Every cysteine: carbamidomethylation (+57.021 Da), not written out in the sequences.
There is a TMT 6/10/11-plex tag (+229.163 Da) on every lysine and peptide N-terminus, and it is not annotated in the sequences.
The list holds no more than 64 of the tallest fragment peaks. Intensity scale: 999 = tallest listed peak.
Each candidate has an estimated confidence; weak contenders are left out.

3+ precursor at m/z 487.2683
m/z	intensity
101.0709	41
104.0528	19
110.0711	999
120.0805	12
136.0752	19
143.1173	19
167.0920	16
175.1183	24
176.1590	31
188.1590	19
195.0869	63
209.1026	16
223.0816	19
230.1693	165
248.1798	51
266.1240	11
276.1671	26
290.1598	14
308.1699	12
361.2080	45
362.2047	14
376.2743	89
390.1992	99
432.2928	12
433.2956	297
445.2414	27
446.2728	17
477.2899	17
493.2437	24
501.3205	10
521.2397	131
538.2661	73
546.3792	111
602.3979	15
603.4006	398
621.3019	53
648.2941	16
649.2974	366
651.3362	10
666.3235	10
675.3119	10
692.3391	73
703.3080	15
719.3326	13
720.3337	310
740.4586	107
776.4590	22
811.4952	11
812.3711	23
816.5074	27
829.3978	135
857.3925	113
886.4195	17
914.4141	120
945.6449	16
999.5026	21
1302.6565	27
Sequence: CMQAHGIGK [almost certain]
Mods: only the fixed ones
Elemental formula: C56[13C]8H108N16[15N]2O16S2
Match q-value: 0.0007
Order taken from the database: none
Annotated peaks: 101.0709 (Q immonium); 104.0528 (M immonium); 110.0711 (H immonium); 167.0920 (int(HG-28)); 195.0869 (int(HG)); 209.1026 (int(AH)); 230.1693 (cleaved tag); 266.1240 (int(AHG)); 308.1699 (int(HGI)); 362.2047 (a(1)); 376.2743 (y(1)); 390.1992 (b(1)); 433.2956 (y(2)); 493.2437 (a(2)); 521.2397 (b(2)); 546.3792 (y(3)); 603.4006 (y(4)); 621.3019 (a(3)); 649.2974 (b(3)); 692.3391 (a(4)); 703.3080 (b(4)-17); 720.3337 (b(4)); 740.4586 (y(5)); 811.4952 (y(6)); 829.3978 (a(5)); 857.3925 (b(5)); 886.4195 (a(6)); 914.4141 (b(6))

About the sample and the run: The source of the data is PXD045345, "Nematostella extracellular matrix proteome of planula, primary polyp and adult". The sample was sourced from Nematostella vectensis. Proteolysis was carried out with trypsin. The mass spectrometer was Q Exactive.